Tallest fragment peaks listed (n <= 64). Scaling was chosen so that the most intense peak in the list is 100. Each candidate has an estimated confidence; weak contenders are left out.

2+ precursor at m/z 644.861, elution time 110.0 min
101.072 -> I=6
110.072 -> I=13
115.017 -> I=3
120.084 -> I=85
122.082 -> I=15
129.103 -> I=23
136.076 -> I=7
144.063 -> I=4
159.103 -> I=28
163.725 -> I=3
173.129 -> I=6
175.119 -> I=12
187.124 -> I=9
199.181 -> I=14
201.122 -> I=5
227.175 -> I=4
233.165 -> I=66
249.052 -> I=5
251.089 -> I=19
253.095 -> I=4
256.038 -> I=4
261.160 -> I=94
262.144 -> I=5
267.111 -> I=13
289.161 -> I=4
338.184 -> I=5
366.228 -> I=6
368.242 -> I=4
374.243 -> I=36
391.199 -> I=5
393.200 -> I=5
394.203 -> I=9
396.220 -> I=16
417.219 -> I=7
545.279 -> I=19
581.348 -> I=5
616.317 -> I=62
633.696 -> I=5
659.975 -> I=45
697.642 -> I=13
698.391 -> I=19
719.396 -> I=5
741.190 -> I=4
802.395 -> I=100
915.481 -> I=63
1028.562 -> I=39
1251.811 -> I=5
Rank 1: LFLLWAQQNR
Certainty: 0.99
Modifications: none | Share of listed intensity explained: 57% | Observed mass: 1287.707 Da | Residues whose order the peaks leave open: L1-F2
Annotated peaks: 101.072 -> imm(Q) | 175.119 -> y1 | 199.181 -> LL-CO internal | 227.175 -> LL internal | 233.165 -> a2 | 261.160 -> b2 | 289.161 -> y2 | 374.243 -> b3 | 417.219 -> y3 | 545.279 -> y4 | 616.317 -> y5 | 802.395 -> y6 | 915.481 -> y7 | 1028.562 -> y8

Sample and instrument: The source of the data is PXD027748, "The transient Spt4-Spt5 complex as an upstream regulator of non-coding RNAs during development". Derived from Paramecium tetraurelia. Sample details: material: whole-cell extract; time: beginning of sexual cycle (meiosis); medium: WGP medium, then starved; extract: anti-FLAG immunoprecipitate. The sample was digested using trypsin. Mass spectrometer used: Q Exactive.